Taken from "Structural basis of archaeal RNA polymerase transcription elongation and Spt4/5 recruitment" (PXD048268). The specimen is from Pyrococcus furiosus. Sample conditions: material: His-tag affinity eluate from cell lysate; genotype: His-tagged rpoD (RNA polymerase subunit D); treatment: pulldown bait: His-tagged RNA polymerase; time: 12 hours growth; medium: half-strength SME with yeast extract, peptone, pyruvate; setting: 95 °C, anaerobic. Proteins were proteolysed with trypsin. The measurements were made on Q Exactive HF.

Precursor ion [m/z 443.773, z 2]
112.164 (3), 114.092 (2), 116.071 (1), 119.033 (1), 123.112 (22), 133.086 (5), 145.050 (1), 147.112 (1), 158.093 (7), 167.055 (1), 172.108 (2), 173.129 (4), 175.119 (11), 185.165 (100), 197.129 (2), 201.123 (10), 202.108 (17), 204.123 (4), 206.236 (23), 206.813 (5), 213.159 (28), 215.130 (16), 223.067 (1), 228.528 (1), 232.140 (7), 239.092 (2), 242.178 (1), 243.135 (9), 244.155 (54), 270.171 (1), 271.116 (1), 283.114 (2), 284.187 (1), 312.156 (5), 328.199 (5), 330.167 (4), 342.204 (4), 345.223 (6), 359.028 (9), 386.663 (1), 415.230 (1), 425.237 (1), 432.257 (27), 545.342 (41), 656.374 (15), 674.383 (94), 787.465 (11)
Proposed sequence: VIELSLGR
How sure: secure, 99%
Mods: none; Calculated monoisotopic mass: 885.5284 Da; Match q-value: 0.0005; From protein: DNA-directed RNA polymerase subunit beta (PF1564, Q8U0M3); Position in protein: 324-331; Taxon: Pyrococcus furiosus
Peaks accounted for:
175.119,y1
232.140,y2
345.223,y3
432.257,y4
545.342,y5
674.383,y6
787.465,y7
213.159,b2
342.204,b3
158.093,y1-NH3
328.199,y3-NH3
415.230,y4-NH3
656.374,y6-H2O
185.165,a2
173.129,internal-LS-CO
201.123,internal-LS
243.135,internal-IE
312.156,internal-ELS-H2O
330.167,internal-ELS